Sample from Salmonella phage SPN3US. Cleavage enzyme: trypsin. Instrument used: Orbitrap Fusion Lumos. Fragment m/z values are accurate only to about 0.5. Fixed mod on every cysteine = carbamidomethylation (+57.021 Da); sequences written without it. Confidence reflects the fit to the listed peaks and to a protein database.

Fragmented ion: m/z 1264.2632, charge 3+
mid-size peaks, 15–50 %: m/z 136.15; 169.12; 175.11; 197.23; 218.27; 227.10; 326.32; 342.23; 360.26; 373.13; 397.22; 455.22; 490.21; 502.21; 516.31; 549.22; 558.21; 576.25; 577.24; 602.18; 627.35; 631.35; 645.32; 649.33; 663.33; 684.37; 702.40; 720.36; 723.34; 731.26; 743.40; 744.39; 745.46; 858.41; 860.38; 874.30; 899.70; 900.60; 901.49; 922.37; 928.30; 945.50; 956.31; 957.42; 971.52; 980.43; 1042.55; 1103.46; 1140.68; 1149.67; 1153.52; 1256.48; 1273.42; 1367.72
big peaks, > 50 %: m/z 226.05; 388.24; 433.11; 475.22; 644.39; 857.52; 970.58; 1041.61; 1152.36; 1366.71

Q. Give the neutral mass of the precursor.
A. Mass (neutral) 3789.768 Da, computed as (m/z − 1.00728) × 3.

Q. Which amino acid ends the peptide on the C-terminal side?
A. K (lysine).

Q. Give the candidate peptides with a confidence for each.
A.
* DNPQFEENEAVPVYDTSGPYGDPEVAINVQQGLAK	99%

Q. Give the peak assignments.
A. 218.27 y2 +AK | 388.24 y4 +GL | 516.31 y5 +Q | 644.39 y6 +Q | 743.40 y7 +V | 857.52 y8 +N | 970.58 y9 +I | 1041.61 y10 +A | 1140.68 y11 +V | 1366.71 y13 +PE | 684.37 y13 2+ | 928.30 y18 2+ | 455.22 b4 | 602.18 b5 +F | 731.26 b6 +E | 860.38 b7 +E | 1103.46 b9 +NE | 1273.42 b11 +AV | 1256.48 b11-NH3 | 136.15 immonium Y | 858.41 y8 isotope | 971.52 y9 isotope | 1042.55 y10 isotope | 1367.72 y13 isotope

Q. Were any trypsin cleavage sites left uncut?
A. There are none.